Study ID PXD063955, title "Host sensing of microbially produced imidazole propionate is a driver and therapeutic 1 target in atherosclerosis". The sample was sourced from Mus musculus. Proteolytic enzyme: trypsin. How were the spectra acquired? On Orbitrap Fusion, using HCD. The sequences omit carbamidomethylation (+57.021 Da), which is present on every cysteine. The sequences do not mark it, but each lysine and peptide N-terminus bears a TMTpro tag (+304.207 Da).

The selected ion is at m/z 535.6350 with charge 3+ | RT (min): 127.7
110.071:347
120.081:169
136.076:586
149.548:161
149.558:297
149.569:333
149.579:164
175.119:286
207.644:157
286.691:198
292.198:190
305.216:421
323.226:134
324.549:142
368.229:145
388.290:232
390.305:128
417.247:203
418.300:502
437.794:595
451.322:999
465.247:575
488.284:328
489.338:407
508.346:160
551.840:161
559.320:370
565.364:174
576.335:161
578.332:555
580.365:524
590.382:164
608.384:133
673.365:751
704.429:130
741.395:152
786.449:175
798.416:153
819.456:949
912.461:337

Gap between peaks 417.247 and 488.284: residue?
Gap: 71.037 | Match: alanine (A) | Residue mass: 71.037

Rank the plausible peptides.
IATGGDINAAIER
Conf.: firm, 99%
Also possible: none found

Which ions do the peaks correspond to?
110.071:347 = n/a
120.081:169 = n/a
136.076:586 = n/a
149.548:161 = n/a
149.558:297 = n/a
149.569:333 = n/a
149.579:164 = n/a
175.119:286 = y1
207.644:157 = n/a
286.691:198 = n/a
292.198:190 = n/a
305.216:421 = cleaved tag
323.226:134 = n/a
324.549:142 = n/a
368.229:145 = n/a
388.290:232 = n/a
390.305:128 = a1
417.247:203 = y3
418.300:502 = b1
437.794:595 = n/a
451.322:999 = n/a
465.247:575 = n/a
488.284:328 = y4
489.338:407 = b2
508.346:160 = n/a
551.840:161 = n/a
559.320:370 = y5
565.364:174 = n/a
576.335:161 = n/a
578.332:555 = n/a
580.365:524 = n/a
590.382:164 = b3
608.384:133 = n/a
673.365:751 = y6
704.429:130 = b5
741.395:152 = n/a
786.449:175 = y7
798.416:153 = n/a
819.456:949 = b6
912.461:337 = n/a

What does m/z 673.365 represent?
The identity of the m/z 673.365 peak is y6: the last 6 residues (NAAIER), charge 1+.

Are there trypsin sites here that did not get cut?
The peptide contains none.

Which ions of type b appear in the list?
b1, b2, b3, b5 and b6.

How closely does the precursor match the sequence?
theoretical_mz=535.6358; error=-1.4 ppm.